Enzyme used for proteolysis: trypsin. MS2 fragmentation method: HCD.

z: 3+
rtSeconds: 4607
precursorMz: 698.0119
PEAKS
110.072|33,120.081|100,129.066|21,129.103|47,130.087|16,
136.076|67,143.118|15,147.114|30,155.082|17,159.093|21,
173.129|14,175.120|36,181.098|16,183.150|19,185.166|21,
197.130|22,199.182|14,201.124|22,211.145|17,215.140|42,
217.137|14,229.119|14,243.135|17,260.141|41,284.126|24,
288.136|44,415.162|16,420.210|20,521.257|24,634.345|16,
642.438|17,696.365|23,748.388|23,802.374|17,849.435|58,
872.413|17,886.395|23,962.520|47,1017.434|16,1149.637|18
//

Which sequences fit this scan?
TWIDSPGEMILTNLTTGDK
Est. probability: 99%
Other candidates: none

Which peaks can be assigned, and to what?
147.114 is y1 | 420.210 is y4 | 521.257 is y5 | 634.345 is y6 | 748.388 is y7 | 849.435 is y8 | 962.520 is y9 | 288.136 is b2 | 886.395 is b8 | 1017.434 is b9 | 129.103 is y1-18 | 130.087 is y1-17 | 260.141 is a2 | 284.126 is internal PGE | 159.093 is immonium W

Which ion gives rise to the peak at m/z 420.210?
m/z 420.210 is labelled y4, which refers to the last 4 residues (TGDK), charge 1+.

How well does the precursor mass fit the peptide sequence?
Since the calculated m/z is 698.0138, the error works out to -2.7 ppm.

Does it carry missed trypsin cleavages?
No missed sites.